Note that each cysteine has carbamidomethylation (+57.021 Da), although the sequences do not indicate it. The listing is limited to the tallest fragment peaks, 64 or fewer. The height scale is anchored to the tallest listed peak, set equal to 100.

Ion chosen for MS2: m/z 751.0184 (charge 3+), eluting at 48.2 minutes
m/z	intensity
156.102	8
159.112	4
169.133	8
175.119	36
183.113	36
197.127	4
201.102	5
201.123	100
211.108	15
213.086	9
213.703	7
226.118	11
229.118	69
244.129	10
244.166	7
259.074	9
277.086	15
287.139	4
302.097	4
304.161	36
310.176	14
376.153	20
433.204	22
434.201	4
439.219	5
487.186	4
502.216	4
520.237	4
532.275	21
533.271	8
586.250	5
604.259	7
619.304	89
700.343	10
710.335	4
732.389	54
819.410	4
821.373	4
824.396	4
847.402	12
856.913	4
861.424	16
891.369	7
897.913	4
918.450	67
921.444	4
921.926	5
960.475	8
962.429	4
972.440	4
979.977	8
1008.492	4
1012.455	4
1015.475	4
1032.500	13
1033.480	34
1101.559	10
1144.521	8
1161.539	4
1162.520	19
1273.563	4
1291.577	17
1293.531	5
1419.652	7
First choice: EVVEM(+15.99)LDKEEN(+0.98)GELSVEER (strong, 95%)
Modified residues: oxidation on M5 and deamidation on N11
Elemental formula: C92H151N23O40S
Matched intensity: 77%
Bond coverage: 16 of 18
Protein: 14-3-3 domain-containing protein (DPMN_189858, A0A9D4IB75)
Residues: 29-47
Observed mass: 2250.033 Da
Peak labels:
156.102	8	n/a
159.112	4	n/a
169.133	8	n/a
175.119	36	y1
183.113	36	n/a
197.127	4	n/a
201.102	5	n/a
201.123	100	a2
211.108	15	b2-H2O
213.086	9	n/a
213.703	7	n/a
226.118	11	n/a
229.118	69	b2
244.129	10	internal DK
244.166	7	n/a
259.074	9	internal EM(+15.99)-H2O
277.086	15	internal EM(+15.99)
287.139	4	y2-NH3
302.097	4	internal EN(+0.98)G
304.161	36	y2
310.176	14	b3-H2O
376.153	20	internal VEM(+15.99)
433.204	22	y3
434.201	4	n/a
439.219	5	b4-H2O
487.186	4	n/a
502.216	4	internal DKEE
520.237	4	n/a
532.275	21	y4
533.271	8	n/a
586.250	5	b5-H2O
604.259	7	b5
619.304	89	y5
700.343	10	n/a
710.335	4	y12²⁺
732.389	54	y6
819.410	4	n/a
821.373	4	n/a
824.396	4	y14²⁺
847.402	12	n/a
856.913	4	n/a
861.424	16	y7
891.369	7	n/a
897.913	4	y15²⁺
918.450	67	y8
921.444	4	n/a
921.926	5	n/a
960.475	8	b8
962.429	4	y16²⁺
972.440	4	n/a
979.977	8	n/a
1008.492	4	n/a
1012.455	4	n/a
1015.475	4	y9-H2O
1032.500	13	n/a
1033.480	34	y9
1101.559	10	n/a
1144.521	8	y10-H2O
1161.539	4	n/a
1162.520	19	y10
1273.563	4	y11-H2O
1291.577	17	y11
1293.531	5	n/a
1419.652	7	y12

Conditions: The analysed material came from Dreissena polymorpha. Enzyme: trypsin. MS used: Q Exactive HF.